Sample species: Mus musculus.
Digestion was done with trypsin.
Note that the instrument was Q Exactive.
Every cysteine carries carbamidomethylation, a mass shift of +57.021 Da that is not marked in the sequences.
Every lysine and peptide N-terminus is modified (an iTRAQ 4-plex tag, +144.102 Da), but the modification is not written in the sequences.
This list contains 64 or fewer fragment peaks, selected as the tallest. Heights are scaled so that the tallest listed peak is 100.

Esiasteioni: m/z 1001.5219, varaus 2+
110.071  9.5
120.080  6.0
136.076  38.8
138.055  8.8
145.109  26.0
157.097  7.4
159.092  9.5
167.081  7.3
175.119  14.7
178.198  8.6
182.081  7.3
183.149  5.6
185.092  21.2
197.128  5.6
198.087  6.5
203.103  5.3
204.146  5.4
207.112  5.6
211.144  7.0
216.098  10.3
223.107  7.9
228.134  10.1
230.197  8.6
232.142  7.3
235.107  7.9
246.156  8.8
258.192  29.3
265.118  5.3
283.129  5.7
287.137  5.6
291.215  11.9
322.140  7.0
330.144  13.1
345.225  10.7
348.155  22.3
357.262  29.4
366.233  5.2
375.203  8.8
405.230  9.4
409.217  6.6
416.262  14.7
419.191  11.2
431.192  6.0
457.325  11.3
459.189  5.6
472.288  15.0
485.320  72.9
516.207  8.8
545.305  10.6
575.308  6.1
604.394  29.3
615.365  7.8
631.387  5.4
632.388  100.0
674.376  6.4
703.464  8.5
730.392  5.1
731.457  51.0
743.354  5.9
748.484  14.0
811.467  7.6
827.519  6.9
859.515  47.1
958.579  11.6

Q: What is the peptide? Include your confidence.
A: {"LVQFVQVQPSYANTTY": "99%"}

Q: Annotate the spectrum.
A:
m/z 120.08: immonium F
m/z 136.08: immonium Y
m/z 145.11: whole tag
m/z 157.10: PS-CO internal
m/z 167.08: PS-H2O internal
m/z 182.08: y1+
m/z 185.09: PS internal
m/z 198.09: NT-H2O internal
m/z 203.10: TT internal
m/z 207.11: YA-CO internal
m/z 216.10: NT internal
m/z 228.13: VQ internal
m/z 230.20: a1+
m/z 235.11: YA internal
m/z 258.19: b1+
m/z 265.12: y2-H2O+
m/z 283.13: y2+
m/z 287.14: ANT internal
m/z 322.14: SYA internal
m/z 330.14: PSY-H2O internal
m/z 348.16: PSY internal
m/z 357.26: b2+
m/z 375.20: VQF internal
m/z 419.19: PSYA internal
m/z 457.33: a3+
m/z 485.32: b3+
m/z 604.39: a4+
m/z 615.37: b4-NH3+
m/z 632.39: b4+
m/z 703.46: a5+
m/z 731.46: b5+
m/z 859.52: b6+
m/z 958.58: b7+

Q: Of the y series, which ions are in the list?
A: y1 and y2.